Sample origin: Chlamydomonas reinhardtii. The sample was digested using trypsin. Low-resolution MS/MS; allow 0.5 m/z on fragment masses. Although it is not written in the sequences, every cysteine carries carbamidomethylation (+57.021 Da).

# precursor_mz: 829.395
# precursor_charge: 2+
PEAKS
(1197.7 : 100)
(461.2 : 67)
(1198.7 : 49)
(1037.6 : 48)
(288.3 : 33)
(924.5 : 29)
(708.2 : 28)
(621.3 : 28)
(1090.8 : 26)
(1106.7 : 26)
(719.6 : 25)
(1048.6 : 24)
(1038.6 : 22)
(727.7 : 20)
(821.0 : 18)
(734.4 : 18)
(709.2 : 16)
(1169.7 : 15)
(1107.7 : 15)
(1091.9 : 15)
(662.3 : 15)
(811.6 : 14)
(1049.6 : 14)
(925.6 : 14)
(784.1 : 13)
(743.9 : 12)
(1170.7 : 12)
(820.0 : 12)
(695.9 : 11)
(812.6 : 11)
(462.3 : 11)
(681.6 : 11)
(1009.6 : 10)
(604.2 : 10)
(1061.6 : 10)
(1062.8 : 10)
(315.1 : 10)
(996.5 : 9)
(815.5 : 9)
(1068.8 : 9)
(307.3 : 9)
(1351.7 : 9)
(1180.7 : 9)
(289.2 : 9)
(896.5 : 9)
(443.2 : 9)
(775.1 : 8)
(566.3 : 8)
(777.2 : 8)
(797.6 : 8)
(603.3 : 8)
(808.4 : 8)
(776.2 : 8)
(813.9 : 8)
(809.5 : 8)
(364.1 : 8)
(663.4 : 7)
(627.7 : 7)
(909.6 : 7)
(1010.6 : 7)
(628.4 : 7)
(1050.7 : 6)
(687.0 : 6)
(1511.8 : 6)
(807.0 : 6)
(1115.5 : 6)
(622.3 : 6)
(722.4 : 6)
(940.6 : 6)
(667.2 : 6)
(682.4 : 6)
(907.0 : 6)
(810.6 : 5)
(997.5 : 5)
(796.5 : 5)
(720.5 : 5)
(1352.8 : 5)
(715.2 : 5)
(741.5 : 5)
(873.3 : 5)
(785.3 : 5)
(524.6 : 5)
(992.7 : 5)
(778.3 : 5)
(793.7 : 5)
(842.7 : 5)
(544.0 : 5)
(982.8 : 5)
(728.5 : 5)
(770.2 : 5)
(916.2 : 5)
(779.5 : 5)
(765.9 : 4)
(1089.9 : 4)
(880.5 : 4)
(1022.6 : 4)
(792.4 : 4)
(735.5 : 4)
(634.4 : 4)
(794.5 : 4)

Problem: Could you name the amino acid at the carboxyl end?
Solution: Lysine, written K.

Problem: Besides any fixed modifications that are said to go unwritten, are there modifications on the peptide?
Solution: None to report.

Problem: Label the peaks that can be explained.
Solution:
y2 307.3
y3 364.1
y4 461.2
y5 621.3
y6 734.4
y8 996.5
b5 662.3
b7 924.5
b8 1037.6
b9 1197.7
b11 1351.7
b12 1511.8
y4-H2O 443.2
y5-H2O 603.3
y5-NH3 604.2
b6-NH3 808.4
a5 634.4
a7 896.5
a8 1009.6
y4 13C 462.3
y5 13C 622.3
b5 13C 663.4
y6 13C 735.5
b7 13C 925.6
y8 13C 997.5
b8 13C 1038.6
b9 13C 1198.7
b11 13C 1352.8

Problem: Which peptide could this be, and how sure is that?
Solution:
#1 RYVNEYVLCPGCK 0.99

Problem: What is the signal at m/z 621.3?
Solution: Assignment for m/z 621.3: y5, i.e. the last 5 residues (CPGCK), charge 1+.